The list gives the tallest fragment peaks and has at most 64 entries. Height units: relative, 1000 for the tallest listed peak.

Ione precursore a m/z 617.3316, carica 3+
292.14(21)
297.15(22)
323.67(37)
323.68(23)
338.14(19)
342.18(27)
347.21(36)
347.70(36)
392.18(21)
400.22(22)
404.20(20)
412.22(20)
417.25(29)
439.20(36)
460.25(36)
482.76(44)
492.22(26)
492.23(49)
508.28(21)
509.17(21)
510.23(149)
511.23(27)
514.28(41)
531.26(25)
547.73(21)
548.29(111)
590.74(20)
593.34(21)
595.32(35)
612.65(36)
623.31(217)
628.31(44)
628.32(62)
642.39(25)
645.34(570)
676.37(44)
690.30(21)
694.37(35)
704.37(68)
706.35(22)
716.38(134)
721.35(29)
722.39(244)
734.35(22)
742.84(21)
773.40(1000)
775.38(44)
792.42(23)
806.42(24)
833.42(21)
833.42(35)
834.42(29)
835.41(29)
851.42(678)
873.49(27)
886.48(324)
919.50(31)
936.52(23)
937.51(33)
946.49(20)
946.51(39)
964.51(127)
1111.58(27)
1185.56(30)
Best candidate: EAHTALVEILGAPMLER [0.99]
PTMs: none
Monoisotopic mass: 1848.9768 Da
Precursor mass error: -2.1 ppm
Share of listed intensity explained: 78%
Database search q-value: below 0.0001
Protein's organism: Caulobacter vibrioides
Interpreted peaks:
- 338.14: b3
- 400.22: y3-NH3
- 417.25: y3
- 439.20: b4
- 482.76: b9 2+
- 492.22: b5-H2O
- 510.23: b5
- 531.26: y4-NH3
- 548.29: y4
- 595.32: a6
- 623.31: b6
- 628.32: y5-NH3
- 645.34: y5
- 704.37: b7-H2O
- 716.38: y6
- 722.39: b7
- 773.40: y7
- 833.42: b8-H2O
- 851.42: b8
- 886.48: y8
- 936.52: a9
- 946.49: b9-H2O
- 964.51: b9
- 1111.58: y10-NH3

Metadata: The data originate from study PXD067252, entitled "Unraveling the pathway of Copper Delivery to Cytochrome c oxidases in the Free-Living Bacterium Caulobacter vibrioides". Sample: Caulobacter vibrioides NA1000. Sample conditions: strain: NA1000; material: whole cells. Protease for the digest: trypsin. Which instrument? timsTOF Pro.